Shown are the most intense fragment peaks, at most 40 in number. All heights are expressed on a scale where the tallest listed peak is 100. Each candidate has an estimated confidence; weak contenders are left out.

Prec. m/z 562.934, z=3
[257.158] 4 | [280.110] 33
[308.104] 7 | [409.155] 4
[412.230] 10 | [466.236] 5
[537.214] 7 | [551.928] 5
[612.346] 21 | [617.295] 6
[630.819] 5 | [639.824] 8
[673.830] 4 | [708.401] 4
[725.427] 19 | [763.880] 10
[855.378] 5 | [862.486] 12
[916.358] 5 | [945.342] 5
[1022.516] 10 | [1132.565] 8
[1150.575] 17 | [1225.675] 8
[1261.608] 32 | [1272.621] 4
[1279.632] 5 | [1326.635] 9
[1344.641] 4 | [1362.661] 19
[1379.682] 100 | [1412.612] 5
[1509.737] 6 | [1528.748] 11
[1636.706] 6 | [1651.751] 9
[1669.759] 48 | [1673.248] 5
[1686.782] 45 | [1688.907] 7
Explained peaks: 412.23 is y3 | 612.35 is y5 | 725.43 is y6 | 862.49 is y7 | 1022.52 is y8 | 1150.58 is y9 | 639.82 is y10^2 | 1379.68 is y11 | 763.88 is y12^2 | 308.10 is b2 | 409.16 is b3 | 537.21 is b4 | 1412.61 is b11 | 257.16 is y2-H2O | 708.40 is y6-NH3 | 1132.57 is y9-H2O | 1261.61 is y10-NH3 | 630.82 is y10-H2O^2 | 1362.66 is y11-NH3 | 1509.74 is y12-NH3 | 945.34 is b7-NH3 | 280.11 is a2 | 1686.78 is parent | 466.24 is int(SIHQ)
Top candidate: C[Carbamidomethyl]FTQQC[Carbamidomethyl]HLSIHQK [0.99]
Mods: carbamidomethylation on C1 and carbamidomethylation on C6 | Molecular formula: C71H111N23O21S2 | Calculated mass: 1685.7766 Da | Share of listed intensity explained: 74% | Backbone bonds with an ion: 10 of 12 | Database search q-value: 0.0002 | Neutral mass: 1685.780 Da | Order not shown by the fragments: S9-I10, Q12-K13

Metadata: organism=Mus musculus. Sample conditions: treatment: proximity-dependent biotinylation of Lima1 interactors; extract: anti-biotin antibody enrichment of biotinylated peptides. Proteolysis: trypsin. Acquisition instrument: timsTOF Pro. Fragments with a clear isotope pattern were recalculated as singly charged ions.